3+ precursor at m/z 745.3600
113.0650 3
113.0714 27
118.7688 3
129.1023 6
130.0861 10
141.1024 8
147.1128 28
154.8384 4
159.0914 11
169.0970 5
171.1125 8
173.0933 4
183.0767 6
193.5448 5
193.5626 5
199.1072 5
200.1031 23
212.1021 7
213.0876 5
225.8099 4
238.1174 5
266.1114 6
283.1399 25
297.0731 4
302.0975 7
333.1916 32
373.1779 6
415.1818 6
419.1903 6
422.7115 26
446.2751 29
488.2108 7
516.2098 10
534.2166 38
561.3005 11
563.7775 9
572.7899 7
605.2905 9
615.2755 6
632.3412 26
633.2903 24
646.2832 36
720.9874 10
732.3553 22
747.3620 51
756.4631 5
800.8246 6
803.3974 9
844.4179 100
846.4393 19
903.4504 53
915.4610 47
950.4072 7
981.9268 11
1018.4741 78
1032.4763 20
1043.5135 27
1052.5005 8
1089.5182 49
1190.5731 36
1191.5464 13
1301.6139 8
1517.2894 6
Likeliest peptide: [Acetyl]-APTGYDVVAQTADGVDADLWK
Posterior probability: 0.90
Chemical formula: C99H148N24O35
Calculated mass: 2233.0539 Da
Error: +1.9 ppm
Observed mass: 2233.058 Da
Peak labels:
129.1023  y1-H2O
130.0861  y1-NH3
147.1128  y1
159.0914  W immonium
171.1125  int. VA
173.0933  int. TA
199.1072  int. PT
200.1031  int. AQ
302.0975  int. DAD
333.1916  y2
415.1818  int. DADL
419.1903  int. PTGY
446.2751  y3
534.2166  int. PTGYD
561.3005  y4
632.3412  y5
633.2903  int. PTGYDV
747.3620  y6
846.4393  y7
903.4504  y8
1018.4741  y9
1052.5005  y20-NH3++
1089.5182  y10
1190.5731  y11
1301.6139  y12-NH3

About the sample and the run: Organism(s): Homo sapiens. Digestion of the proteins employed trypsin. Fragmented by HCD.